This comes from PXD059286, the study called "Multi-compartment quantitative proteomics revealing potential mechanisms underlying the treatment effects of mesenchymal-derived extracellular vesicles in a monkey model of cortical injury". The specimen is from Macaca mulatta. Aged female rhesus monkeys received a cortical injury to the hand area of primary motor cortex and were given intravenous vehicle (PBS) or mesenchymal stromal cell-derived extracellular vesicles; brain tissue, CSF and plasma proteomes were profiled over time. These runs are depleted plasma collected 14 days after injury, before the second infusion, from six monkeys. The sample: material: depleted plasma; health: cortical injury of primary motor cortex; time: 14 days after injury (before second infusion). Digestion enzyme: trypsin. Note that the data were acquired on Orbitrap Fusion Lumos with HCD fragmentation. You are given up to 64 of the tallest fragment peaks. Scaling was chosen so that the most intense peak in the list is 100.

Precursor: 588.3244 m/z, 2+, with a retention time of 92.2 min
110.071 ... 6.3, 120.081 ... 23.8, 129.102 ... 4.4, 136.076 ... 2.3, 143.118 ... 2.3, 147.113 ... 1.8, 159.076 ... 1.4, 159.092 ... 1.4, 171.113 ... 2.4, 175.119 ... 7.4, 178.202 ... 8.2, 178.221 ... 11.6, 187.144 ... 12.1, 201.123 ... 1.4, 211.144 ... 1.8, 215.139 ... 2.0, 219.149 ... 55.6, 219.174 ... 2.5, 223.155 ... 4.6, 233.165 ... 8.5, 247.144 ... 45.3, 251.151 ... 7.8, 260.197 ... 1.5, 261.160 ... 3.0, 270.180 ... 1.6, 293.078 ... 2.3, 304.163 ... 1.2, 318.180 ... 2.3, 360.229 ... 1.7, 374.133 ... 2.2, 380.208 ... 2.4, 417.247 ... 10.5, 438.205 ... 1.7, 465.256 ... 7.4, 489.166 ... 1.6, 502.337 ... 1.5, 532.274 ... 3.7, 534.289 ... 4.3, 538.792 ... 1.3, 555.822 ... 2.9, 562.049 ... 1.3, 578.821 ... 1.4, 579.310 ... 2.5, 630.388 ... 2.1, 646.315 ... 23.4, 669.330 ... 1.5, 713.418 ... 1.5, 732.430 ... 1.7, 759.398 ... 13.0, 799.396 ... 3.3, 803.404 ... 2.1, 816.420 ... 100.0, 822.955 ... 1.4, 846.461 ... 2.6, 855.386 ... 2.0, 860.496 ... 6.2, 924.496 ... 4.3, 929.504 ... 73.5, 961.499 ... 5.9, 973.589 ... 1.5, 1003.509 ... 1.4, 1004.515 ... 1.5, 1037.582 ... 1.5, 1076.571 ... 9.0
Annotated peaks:
175.119	y1
304.163	y2
532.274	y4
646.315	y5
380.208	y6++
816.420	y7
929.504	y8
465.256	y8++
1076.571	y9
538.792	y9++
247.144	b2
360.229	b3
417.247	b4
759.398	b7
799.396	y7-NH3
219.149	a2
143.118	int IG-CO
171.113	int IG
233.165	int FI-CO
261.160	int FI
318.180	int FIG
120.081	imm(F)
Likeliest peptide: VFIGINDLER (99%)
Chemical formula: C53H86N14O16
Theoretical neutral mass: 1174.6346 Da
Matched intensity: 75%
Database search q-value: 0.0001
Measured neutral mass: 1174.634 Da
Stretches of unproven order: none